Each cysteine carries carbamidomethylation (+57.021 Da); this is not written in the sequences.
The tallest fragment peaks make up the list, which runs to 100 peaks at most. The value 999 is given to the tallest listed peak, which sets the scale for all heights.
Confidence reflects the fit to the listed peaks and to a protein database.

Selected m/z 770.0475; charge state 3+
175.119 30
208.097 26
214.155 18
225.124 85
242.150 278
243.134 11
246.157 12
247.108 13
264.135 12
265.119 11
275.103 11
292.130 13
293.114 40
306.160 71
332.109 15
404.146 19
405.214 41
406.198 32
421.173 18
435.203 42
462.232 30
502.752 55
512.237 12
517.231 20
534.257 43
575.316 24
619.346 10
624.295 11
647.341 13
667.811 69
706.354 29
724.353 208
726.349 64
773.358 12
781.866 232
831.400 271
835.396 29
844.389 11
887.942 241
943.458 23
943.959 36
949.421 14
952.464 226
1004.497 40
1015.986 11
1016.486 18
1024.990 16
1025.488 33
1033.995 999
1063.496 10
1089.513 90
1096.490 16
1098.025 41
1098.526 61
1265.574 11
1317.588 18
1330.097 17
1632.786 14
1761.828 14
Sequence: IQYELVDISQDNALRDEMR
Confidence in the match: 0.99
Alternatives: none close
Monoisotopic mass: 2307.1165 Da
Explained intensity: 90%
Cleavages seen: 13 of 18
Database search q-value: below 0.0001
Protein: SH3 domain-binding glutamic acid-rich-like protein (Sh3bgrl3, G3I3D5)
Protein positions: 33-51
Measured neutral mass: 2307.121 Da
Order not shown by the fragments: Q10-D11, N12-D16
Assigned peaks: [(175.119, "y1+"), (306.160, "y2+"), (435.203, "y3+"), (1004.497, "y8+"), (502.752, "y8++"), (624.295, "y10++"), (667.811, "y11++"), (724.353, "y12++"), (781.866, "y13++"), (831.400, "y14++"), (887.942, "y15++"), (952.464, "y16++"), (1033.995, "y17++"), (1098.025, "y18++"), (242.150, "b2+"), (405.214, "b3+"), (534.257, "b4+"), (647.341, "b5+"), (1317.588, "y11-NH3+"), (773.358, "y13-NH3++"), (943.458, "y16-H2O++"), (943.959, "y16-NH3++"), (1024.990, "y17-H2O++"), (1025.488, "y17-NH3++"), (1089.513, "y18-NH3++"), (225.124, "b2-NH3+"), (517.231, "b4-NH3+"), (214.155, "a2+"), (619.346, "a5+"), (243.134, "internal EL"), (264.135, "internal QY-CO"), (265.119, "internal YE-CO"), (275.103, "internal YE-H2O"), (292.130, "internal QY"), (293.114, "internal YE"), (406.198, "internal YEL"), (421.173, "internal QYE"), (1098.526, "y18++ M+1")]
Apparently also in the isolation window: LKPGEIDPNPETKPARPDPIDMDEDELEMLSEAR, charge 5, m/z 770.38; its peaks: y2+ 246.157, y4+ 462.232, y5+ 575.316, y6+ 706.354, y7+ 835.396

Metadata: The sample was sourced from Cricetulus griseus. Conditions of this sample: strain: CHO-K1GS (non-antibody producing); material: cell pellet; medium: CD FortiCHO with 4 mM L-glutamine; treatment: cycloheximide before harvest; dose: 100 µg/ml for 5 min; time: 96 h (exponential phase). The proteins were cleaved with trypsin. The instrument in this experiment was Orbitrap Eclipse; ions were fragmented by HCD.